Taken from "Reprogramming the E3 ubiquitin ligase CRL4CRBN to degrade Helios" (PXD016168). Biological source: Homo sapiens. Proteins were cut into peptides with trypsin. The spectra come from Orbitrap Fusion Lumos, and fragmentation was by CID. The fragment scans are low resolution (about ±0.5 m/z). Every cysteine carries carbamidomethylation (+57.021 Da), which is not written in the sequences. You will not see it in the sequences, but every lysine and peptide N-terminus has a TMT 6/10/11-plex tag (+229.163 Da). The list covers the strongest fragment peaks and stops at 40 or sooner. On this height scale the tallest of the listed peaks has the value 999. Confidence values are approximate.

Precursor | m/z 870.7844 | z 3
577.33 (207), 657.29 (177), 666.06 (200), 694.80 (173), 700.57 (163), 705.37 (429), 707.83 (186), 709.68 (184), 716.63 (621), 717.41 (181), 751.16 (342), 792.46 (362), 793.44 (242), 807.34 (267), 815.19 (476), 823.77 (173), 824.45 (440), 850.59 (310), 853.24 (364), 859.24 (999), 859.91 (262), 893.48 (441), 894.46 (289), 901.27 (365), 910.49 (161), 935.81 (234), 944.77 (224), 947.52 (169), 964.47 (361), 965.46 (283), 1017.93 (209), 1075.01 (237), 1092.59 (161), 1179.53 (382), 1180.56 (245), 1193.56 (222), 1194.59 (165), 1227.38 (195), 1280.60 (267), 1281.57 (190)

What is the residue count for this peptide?
Number of residues: 23.

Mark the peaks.
m/z 577.33: y3
m/z 705.37: y5
m/z 792.46: y6
m/z 893.48: y7
m/z 964.47: y8
m/z 1092.59: y9
m/z 1179.53: y10
m/z 1280.60: y11
m/z 709.68: y12 2+
m/z 947.52: y18 2+
m/z 1193.56: b11
m/z 666.06: b12 2+
m/z 716.63: b13 2+
m/z 823.77: b15 2+
m/z 859.24: b16 2+
m/z 1017.93: b20 2+
m/z 1075.01: b21 2+
m/z 850.59: b16-H2O 2+
m/z 894.46: y7 M+1
m/z 965.46: y8 M+1
m/z 1180.56: y10 M+1
m/z 1194.59: b11 M+1
m/z 1281.57: y11 M+1

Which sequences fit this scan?
SSSIIGSSSASHTSQATSGANSK (99%)

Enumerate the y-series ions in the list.
y3, y5, y6, y7, y8, y9, y10, y11, y12 and y18.

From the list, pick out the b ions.
b11, b12, b13, b15, b16, b20 and b21.

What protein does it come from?
RecQ-like DNA helicase BLM (BLM, P54132), residues 1373 to 1395.